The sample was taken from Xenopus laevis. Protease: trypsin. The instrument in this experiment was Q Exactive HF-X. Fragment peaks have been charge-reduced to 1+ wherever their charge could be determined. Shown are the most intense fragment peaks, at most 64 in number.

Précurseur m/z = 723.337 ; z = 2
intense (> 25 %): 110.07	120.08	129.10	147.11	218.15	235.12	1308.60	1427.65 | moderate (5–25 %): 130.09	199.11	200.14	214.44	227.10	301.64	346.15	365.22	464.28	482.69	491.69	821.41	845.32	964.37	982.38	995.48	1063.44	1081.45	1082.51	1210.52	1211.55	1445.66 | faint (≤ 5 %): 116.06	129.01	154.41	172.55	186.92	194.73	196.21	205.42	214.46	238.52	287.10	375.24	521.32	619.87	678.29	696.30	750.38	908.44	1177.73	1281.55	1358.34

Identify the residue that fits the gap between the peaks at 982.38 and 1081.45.
Observed 99.07, residue mass 99.07, matched to valine (V).

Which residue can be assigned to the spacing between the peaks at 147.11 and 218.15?
The separation is 71.04, consistent with alanine (A) at residue mass 71.04.

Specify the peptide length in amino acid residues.
14 amino acid residues.

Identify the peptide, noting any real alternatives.
HPESSSAGNDVFAK
ID confidence: confident, 99%

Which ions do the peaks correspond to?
{"110.07": "imm(H)", "120.08": "imm(F)", "129.10": "y1-H2O", "130.09": "y1-NH3", "147.11": "y1", "199.11": "internal PE-CO", "200.14": "y2-H2O", "218.15": "y2", "227.10": "internal PE", "235.12": "b2", "287.10": "internal GND", "346.15": "b3-H2O", "365.22": "y3", "464.28": "y4", "482.69": "b10-H2O^2+", "491.69": "b10^2+", "678.29": "b7-H2O", "696.30": "b7", "750.38": "y7", "821.41": "y8", "908.44": "y9", "964.37": "b10-H2O", "982.38": "b10", "995.48": "y10", "1063.44": "b11-H2O", "1081.45": "b11", "1082.51": "y11", "1210.52": "b12-H2O", "1211.55": "y12", "1281.55": "b13-H2O", "1308.60": "y13", "1445.66": "p"}

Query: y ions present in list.
y1, y2, y3, y4, y7, y8, y9, y10, y11, y12 and y13.

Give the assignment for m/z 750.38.
The peak at m/z 750.38 is assigned to y7, which represents the last 7 residues (GNDVFAK), charge 1+.

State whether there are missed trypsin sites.
It has none.